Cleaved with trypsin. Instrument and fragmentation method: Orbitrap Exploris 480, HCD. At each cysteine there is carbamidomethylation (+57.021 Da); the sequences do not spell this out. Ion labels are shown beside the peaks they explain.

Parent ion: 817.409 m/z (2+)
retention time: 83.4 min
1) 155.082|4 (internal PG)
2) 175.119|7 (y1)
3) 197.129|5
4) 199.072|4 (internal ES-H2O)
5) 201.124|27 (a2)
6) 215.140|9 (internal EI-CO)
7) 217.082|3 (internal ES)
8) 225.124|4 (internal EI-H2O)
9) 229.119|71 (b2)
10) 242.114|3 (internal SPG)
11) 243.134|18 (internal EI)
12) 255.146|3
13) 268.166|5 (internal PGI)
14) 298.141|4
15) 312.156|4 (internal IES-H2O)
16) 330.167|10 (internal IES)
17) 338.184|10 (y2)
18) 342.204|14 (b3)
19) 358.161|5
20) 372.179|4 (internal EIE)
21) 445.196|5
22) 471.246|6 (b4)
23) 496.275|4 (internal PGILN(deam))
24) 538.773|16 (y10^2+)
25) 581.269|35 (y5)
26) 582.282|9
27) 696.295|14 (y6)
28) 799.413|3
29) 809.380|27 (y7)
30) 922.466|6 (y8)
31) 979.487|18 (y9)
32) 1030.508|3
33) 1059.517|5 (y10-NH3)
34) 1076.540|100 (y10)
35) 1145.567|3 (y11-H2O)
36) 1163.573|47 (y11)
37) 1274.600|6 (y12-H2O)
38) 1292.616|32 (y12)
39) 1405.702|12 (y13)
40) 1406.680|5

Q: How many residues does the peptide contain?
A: Number of residues: 15.

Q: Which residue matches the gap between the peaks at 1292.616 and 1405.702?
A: The residue matching the gap of 113.086 is leucine or isoleucine (L/I), residue mass 113.084.

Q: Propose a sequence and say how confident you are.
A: {"VEIESPGILN(deam)GGEYR": "99%"}